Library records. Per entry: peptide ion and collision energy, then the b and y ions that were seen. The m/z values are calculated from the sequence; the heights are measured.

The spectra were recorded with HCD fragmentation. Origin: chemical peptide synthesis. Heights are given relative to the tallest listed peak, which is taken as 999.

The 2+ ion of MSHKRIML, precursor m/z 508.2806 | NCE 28
132.102: 30 y1+
219.080: 60 b2+
263.142: 70 y2+
356.139: 90 b3+
377.213: 100 b6++
399.244: 999 y6++
484.234: 30 b4+
532.328: 150 y4+
640.335: 40 b5+
660.423: 370 y5+
753.419: 70 b6+
797.481: 180 y6+
884.513: 170 y7+

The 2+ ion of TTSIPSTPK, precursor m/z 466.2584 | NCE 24
203.103: 629 b2+
244.166: 90 y2+
265.153: 60 y5++
290.135: 90 b3+
345.213: 20 y3+
403.219: 50 b4+
415.735: 60 y8++
432.245: 20 y4+
529.298: 979 y5+
642.382: 110 y6+
729.414: 999 y7+
830.462: 50 y8+

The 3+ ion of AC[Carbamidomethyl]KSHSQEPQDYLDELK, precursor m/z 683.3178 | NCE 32
147.113: 619 y1+
232.075: 500 b2+
260.197: 619 y2+
292.634: 40 b5++
336.150: 70 b6++
360.170: 50 b3+
389.239: 270 y3+
390.711: 20 y6++
400.179: 270 b7++
447.202: 90 b4+
464.701: 500 b8++
513.227: 240 b9++
560.780: 999 y9++
577.256: 100 b10++
584.261: 250 b5+
617.350: 330 y5+
634.770: 220 b11++
671.293: 180 b6+
689.330: 20 y11++
716.302: 100 b12++
772.844: 40 b13++
780.414: 519 y6+
799.352: 180 b7+
801.376: 80 y13++
830.357: 110 b14++
844.892: 70 y14++
894.878: 60 b15++
895.441: 809 y7+
908.939: 160 y15++
928.394: 569 b8+
988.955: 50 y16++
1023.499: 250 y8+
1120.552: 899 y9+
1153.505: 20 b10+
1249.595: 70 y10+
1268.532: 30 b11+
1464.685: 40 y12+

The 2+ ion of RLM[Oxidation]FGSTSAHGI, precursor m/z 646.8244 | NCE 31
189.123: 20 y2+
270.192: 10 b2+
326.182: 539 y3+
397.219: 60 y4+
417.228: 20 b3+
484.251: 30 y5+
552.766: 789 b10++
581.277: 709 b11++
585.299: 20 y6+
621.318: 20 b5+
672.331: 10 y7+
708.350: 30 b6+
729.353: 20 y8+
809.397: 40 b7+
896.429: 90 b8+
967.467: 999 b9+
1104.526: 20 b10+

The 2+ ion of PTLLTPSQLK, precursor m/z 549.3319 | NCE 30
147.113: 70 y1+
199.108: 619 b2+
260.197: 60 y2+
312.192: 430 b3+
388.255: 30 y3+
425.276: 170 b4+
475.287: 60 y4+
526.324: 90 b5+
572.340: 999 y5+
673.388: 969 y6+
786.472: 799 y7+
838.467: 30 b8+
899.556: 989 y8+
1000.604: 639 y9+